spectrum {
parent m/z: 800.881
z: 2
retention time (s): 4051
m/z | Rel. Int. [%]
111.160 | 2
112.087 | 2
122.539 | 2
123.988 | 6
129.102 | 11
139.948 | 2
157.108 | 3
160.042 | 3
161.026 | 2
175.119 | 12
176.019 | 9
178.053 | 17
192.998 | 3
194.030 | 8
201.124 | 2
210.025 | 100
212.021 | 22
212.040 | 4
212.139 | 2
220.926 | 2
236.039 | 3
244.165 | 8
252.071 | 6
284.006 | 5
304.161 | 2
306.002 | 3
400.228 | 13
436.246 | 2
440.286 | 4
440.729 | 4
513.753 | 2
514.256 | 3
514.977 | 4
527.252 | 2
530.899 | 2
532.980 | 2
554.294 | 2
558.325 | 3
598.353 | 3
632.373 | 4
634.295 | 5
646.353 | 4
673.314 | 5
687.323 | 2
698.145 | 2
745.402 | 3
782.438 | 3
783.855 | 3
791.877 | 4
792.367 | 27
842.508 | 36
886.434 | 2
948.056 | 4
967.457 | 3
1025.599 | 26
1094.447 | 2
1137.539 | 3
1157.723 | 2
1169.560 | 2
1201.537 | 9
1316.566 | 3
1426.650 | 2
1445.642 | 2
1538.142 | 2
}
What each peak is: {"R-NH3 immonium": 112.087, "y(1)-H2O": 157.108, "y(1)": 175.119, "y(2)": 304.161, "b(3)": 400.228, "y(5)": 634.295, "precursor-H2O²⁺": 791.877, "precursor-NH3²⁺": 792.367, "b(7)": 967.457, "b(9)": 1169.560, "y(9)": 1201.537, "y(10)": 1316.566, "b(11)": 1426.650}
Potential peptides:
  RKDFQYEAMQER	0.99
Chemical formula: C68H105N21O22S
Theoretical neutral mass: 1599.7464 Da
Explained intensity: 20%
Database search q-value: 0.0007
Precursor neutral mass: 1599.747 Da
Order taken from the database: R1-K2, F4-E7, A8-M9

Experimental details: Species in the dataset: Homo sapiens and Mus musculus. The protease here was trypsin. Instrument: Q Exactive.